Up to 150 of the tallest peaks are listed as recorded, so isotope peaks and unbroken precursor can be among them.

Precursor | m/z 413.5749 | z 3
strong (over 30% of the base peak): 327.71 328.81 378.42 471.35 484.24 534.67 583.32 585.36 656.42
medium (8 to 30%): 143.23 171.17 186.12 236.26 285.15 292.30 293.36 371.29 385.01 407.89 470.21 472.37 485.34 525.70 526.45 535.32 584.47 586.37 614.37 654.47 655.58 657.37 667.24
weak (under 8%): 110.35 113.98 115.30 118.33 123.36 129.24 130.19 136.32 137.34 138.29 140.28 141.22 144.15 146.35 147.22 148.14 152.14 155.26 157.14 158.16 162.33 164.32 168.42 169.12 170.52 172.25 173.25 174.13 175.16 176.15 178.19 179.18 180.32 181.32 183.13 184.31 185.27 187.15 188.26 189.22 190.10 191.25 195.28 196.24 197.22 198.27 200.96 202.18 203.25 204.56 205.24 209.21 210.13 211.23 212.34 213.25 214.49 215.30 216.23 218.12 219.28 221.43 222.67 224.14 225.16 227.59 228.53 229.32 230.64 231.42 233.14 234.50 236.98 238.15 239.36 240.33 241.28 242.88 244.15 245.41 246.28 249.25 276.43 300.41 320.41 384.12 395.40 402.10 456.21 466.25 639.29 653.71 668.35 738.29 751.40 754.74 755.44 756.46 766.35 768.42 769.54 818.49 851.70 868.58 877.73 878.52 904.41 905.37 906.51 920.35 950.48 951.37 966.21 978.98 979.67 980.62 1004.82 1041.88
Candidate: AVEALVANPNIK
Assignment confidence: 0.99
Other candidates: none
Mods: none
Elemental formula: C55H95N15O17
Calculated mass: 1237.7030 Da
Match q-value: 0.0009
Source protein: Elongation factor Tu (tuf, B1XI63)
Location: 178-189
Neutral mass: 1237.703 Da
Order taken from the database: A1-V2, P9-I11
Identified fragments: 147.22 y1; 471.35 y4; 236.26 y4^2; 585.36 y5; 293.36 y5^2; 656.42 y6; 328.81 y6^2; 378.42 y7^2; 470.21 y9^2; 534.67 y10^2; 171.17 b2; 371.29 b4; 186.12 b4^2; 484.24 b5; 583.32 b6; 292.30 b6^2; 654.47 b7; 327.71 b7^2; 768.42 b8; 385.01 b8^2; 639.29 y6-NH3; 466.25 b5-H2O; 143.23 a2; 407.89 prec-H2O^3; 472.37 y4 isotope; 485.34 b5 isotope; 586.37 y5 isotope; 657.37 y6 isotope; 769.54 b8 isotope

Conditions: The study's record names Synechococcus sp. and Picosynechococcus sp. PCC 7002. APEX2 proximity labelling was used to map the thylakoid lumen proteome of the cyanobacterium Synechococcus sp. PCC 7002. Biotinylated proteins from cells expressing lumen-targeted PsbU-APEX2 were compared with those from cells expressing cytoplasmic GFP-APEX2 (two independent samples each) by label-free proteomics. Conditions of this sample: strain: PCC 7002; material: cells; medium: A+ medium, 37 °C, continuous light; treatment: biotin-phenol 2.5 mM 30 min then H2O2 10 mM 1 min (APEX2 labelling); extract: streptavidin enrichment of biotinylated proteins, on-bead trypsin digest. Proteins were cut into peptides with trypsin. Tandem mass spectra were obtained on Q Exactive HF-X. The fragment scans are low resolution (about ±0.5 m/z).